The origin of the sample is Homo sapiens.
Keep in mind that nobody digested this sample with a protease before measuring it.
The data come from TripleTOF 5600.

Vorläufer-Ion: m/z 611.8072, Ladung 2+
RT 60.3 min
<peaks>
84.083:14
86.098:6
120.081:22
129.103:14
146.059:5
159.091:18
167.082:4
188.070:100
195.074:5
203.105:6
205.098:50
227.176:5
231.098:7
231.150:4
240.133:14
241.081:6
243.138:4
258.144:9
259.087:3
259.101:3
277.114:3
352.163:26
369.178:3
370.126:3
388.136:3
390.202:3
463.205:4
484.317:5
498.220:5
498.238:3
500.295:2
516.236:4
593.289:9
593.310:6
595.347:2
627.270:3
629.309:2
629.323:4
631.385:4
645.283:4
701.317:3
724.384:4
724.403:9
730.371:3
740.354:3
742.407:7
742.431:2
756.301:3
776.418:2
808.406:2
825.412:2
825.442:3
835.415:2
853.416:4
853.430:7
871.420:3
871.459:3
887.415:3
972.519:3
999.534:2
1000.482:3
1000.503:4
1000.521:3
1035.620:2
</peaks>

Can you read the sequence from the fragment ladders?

Charge 2+ and m/z 611.8072 put the neutral mass of the precursor at 1221.600 Da.

b series | from N-terminus | start H+ (1.007):
b(n) 388.136: +387.129 = a stretch of undetermined residues
b(n) 516.236: +128.100 = K
b(n) 629.309: +113.073 = L/I
b(n) 742.407: +113.098 = L/I
From the final b ion to the full peptide (MH+, water subtracted): 462.19 = a stretch of undetermined residues

Combined: [gap 387.129]KLL[gap 462.19]. These steps give only the mass of each gap. Each L may be isoleucine.

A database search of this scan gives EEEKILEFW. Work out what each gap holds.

The gap of 387.129 is EEE, calculated 387.128.
The gap of 462.19 is EFW, calculated 462.190.
Total: 1221.592 Da calculated, 1221.600 Da from the precursor.

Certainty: high, 99%
Labelled peaks:
y1	205.098
y2	352.163
b3	388.136
b4	516.236
b5	629.309
b6	742.407
y3-H2O	463.205
b2-H2O	241.081
b3-H2O	370.126
b4-H2O	498.220
b6-H2O	724.384
b7-H2O	853.430
b8-H2O	1000.503
a2	231.098
internal-LEF	390.202
internal-EKIL	484.317
imm. L/I	86.098
imm. F	120.081
imm. W	159.091